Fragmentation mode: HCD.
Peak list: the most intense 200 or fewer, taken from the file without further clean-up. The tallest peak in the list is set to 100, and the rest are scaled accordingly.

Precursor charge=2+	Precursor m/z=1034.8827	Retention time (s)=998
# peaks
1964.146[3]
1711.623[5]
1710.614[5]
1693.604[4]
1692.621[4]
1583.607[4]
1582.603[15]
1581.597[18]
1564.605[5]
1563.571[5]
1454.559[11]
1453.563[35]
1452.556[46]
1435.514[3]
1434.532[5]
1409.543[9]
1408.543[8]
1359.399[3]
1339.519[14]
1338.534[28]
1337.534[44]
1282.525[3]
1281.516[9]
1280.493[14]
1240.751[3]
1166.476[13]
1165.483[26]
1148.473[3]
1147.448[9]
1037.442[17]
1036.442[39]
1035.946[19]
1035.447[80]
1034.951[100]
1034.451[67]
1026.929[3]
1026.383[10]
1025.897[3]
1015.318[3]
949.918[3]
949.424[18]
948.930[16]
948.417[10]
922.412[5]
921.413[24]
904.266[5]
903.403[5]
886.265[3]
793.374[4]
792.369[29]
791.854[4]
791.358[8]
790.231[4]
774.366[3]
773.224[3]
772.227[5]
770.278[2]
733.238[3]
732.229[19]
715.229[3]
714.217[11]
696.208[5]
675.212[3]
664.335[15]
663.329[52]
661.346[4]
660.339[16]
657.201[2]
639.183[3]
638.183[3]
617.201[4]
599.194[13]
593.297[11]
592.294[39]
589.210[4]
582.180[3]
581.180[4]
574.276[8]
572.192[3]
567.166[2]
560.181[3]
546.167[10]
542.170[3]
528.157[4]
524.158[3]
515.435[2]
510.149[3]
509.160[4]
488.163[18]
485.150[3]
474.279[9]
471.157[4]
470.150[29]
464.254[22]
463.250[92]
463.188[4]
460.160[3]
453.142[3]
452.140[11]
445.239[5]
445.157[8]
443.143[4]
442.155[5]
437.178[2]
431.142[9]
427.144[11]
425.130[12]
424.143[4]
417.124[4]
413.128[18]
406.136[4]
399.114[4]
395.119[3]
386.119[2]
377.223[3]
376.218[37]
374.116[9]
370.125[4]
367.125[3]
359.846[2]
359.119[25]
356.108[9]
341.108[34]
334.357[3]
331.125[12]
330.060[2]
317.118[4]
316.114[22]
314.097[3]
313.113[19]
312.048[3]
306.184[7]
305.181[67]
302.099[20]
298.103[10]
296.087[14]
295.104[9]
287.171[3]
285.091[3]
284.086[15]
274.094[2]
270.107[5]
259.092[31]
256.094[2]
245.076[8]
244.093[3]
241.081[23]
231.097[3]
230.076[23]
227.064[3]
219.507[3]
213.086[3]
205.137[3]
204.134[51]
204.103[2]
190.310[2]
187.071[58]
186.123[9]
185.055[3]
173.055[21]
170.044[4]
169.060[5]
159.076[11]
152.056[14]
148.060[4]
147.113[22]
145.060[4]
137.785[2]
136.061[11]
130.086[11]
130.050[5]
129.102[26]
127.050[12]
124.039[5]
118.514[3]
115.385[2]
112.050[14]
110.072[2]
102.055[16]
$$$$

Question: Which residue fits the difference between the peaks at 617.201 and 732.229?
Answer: The peaks are 115.028 apart, matching aspartate (D) with residue mass 115.027.

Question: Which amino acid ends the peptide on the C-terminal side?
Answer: That is lysine (K).

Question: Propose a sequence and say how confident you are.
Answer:
* GDGEEEDGDEDEEAESATGK - high, 99%

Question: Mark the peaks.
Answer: 463.25 [y(5)]; 305.18 [y(3)]; 187.07 [int. GE]; 663.33 [y(7)]; 204.13 [y(2)]; 1452.56 [y(14)]; 1337.53 [y(13)]; 592.29 [y(6)]; 376.22 [y(4)]; 1453.56 [y(14) iso1]; 341.11 [b(4)-H2O]; 259.09 [int. EE]; 470.15 [b(5)-H2O]; 792.37 [y(8)]; 1338.53 [y(13) iso1]; 129.10 [y(1)-H2O]; 1165.48 [y(11)]; 359.12 [b(4)]; 921.41 [y(9)]; 241.08 [int. EE-H2O]; 230.08 [b(3)]; 316.11 [int. GEE]; 464.25 [y(5) iso1]; 147.11 [y(1)]; 173.06 [b(2)]; 302.10 [int. DGE]; 732.23 [b(7)]; 1581.60 [y(15)]; 488.16 [b(5)]; 102.06 [E immonium]; 664.34 [y(7) iso1]; 284.09 [int. DGE-H2O]; 1582.60 [y(15) iso1]; 599.19 [b(6)-H2O]; 331.13 [a(4)]; 130.09 [y(1)-NH3]; 1454.56 [y(14) iso2]; 159.08 [int. SA]; 714.22 [b(7)-H2O]; 593.30 [y(6) iso1]; 298.10 [int. GEE-H2O]; 431.14 [int. DGEE]; 374.12 [int. EED]; 186.12 [y(2)-H2O]; 356.11 [int. EED-H2O]; 245.08 [int. ED]; 445.16 [int. GEEE]; 574.28 [y(6)-H2O]; 306.18 [y(3) iso1]; 922.41 [y(9) iso1]; 445.24 [y(5)-H2O]; 169.06 [int. GE-H2O]; 903.40 [y(9)-H2O]; 1434.53 [y(14)-H2O]; 617.20 [b(6)]; 1583.61 [y(15) iso2]; 793.37 [y(8) iso1]; 471.16 [b(5)-H2O iso1]; 589.21 [a(6)]; 417.12 [int. EDGD]; 1693.60 [y(16)-NH3]; 317.12 [int. GEE iso1]; 1692.62 [y(16)-H2O]; 145.06 [a(2)]; 1015.32 [b(10)-H2O]; 733.24 [b(7) iso1]; 377.22 [y(4) iso1]; 205.14 [y(2) iso1]; 774.37 [y(8)-H2O]; 231.10 [int. EE-CO]; 886.27 [b(9)-H2O]; 227.06 [int. ED-H2O]; 287.17 [y(3)-H2O]; 285.09 [int. DGE-H2O iso1]

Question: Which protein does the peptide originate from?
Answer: Prothymosin alpha (PTMA, P06454), residues 70 to 89.

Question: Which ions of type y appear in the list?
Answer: y1, y2, y3, y4, y5, y6, y7, y8, y9, y11, y13, y14 and y15.

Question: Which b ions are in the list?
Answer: b2, b3, b4, b5, b6 and b7.

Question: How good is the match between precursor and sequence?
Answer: We calculate m/z 1034.8829, so the error is -0.2 ppm.